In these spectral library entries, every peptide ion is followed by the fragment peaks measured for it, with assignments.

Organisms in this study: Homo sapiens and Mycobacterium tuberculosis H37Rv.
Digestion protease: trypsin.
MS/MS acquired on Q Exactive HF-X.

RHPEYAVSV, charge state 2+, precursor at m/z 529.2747
100.764	6	?
101.071	7	?
110.071	18	imm H
115.050	8	?
118.086	15	y1
120.081	29	?
129.102	40	?
130.065	7	?
130.086	12	?
133.061	11	?
136.075	83	imm Y
141.102	7	?
143.118	6	?
147.112	9	?
159.113	16	?
165.055	20	?
170.059	6	?
172.071	7	?
175.119	17	?
182.081	100	?
187.108	27	y2-H2O
187.144	10	?
193.097	17	?
205.097	6	?
205.118	59	y2
227.102	7	?
230.113	8	?
239.102	48	?
239.114	7	?
279.133	8	?
289.163	7	?
294.167	11	b2
328.168	11	?
337.695	6	?
338.181	9	?
339.183	12	?
342.165	36	b5 2+
347.820	6	?
363.687	7	?
377.684	41	b6 2+
379.712	7	?
395.700	6	?
401.195	6	?
429.203	12	?
462.230	6	?
520.265	6	b4
557.274	7	?
601.318	20	?
676.354	14	?
683.325	14	b5
704.347	25	?
726.368	17	a6
733.377	9	?
754.362	69	b6
761.370	17	?
787.344	6	?
790.397	10	?
818.387	24	?
825.433	43	a7
847.416	10	?
853.430	31	b7
875.411	29	?
940.465	7	b8
1099.772	6	?
P(correct): 99%